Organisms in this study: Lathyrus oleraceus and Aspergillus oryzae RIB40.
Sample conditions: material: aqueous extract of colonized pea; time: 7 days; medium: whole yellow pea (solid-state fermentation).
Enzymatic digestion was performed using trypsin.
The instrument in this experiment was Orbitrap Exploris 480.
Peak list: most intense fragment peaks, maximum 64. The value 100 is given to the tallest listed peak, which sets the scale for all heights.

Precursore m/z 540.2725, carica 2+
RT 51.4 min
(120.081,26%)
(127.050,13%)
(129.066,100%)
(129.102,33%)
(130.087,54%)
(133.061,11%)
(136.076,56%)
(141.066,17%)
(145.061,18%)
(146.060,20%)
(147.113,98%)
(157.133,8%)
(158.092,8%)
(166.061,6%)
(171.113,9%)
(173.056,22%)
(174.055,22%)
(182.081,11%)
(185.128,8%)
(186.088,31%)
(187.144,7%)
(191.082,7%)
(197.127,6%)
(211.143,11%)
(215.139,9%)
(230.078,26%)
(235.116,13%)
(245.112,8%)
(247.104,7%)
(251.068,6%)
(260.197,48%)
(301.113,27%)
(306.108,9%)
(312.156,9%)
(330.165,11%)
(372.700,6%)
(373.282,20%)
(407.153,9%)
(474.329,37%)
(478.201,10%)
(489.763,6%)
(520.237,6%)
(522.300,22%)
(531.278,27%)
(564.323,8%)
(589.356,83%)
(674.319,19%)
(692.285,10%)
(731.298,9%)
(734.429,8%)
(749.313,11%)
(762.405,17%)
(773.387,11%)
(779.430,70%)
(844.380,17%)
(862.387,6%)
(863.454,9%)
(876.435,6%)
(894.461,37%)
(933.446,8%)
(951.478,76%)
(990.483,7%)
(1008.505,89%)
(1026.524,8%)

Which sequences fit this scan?
AGGDW(kyn)DTLLK 90%

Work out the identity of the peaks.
[(129.066, "b2"), (147.113, "y1"), (1008.505, "y9"), (589.356, "y5"), (951.478, "y8"), (779.430, "y6"), (130.087, "y1-NH3"), (260.197, "y2"), (474.329, "y4"), (894.461, "y7"), (129.102, "y1-H2O"), (186.088, "b3"), (301.113, "b4"), (230.078, "int(GGD)"), (173.056, "int(GD)"), (373.282, "y3"), (145.061, "int(GD-CO)"), (762.405, "y6-NH3"), (330.165, "int(DTL)"), (215.139, "int(TL)"), (306.108, "int(DW(kyn))"), (312.156, "int(DTL-H2O)"), (158.092, "a3"), (187.144, "int(TL-CO)"), (990.483, "y9-H2O"), (520.237, "int(W(kyn)DTL)"), (197.127, "int(TL-H2O)")]

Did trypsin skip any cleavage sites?
There are none.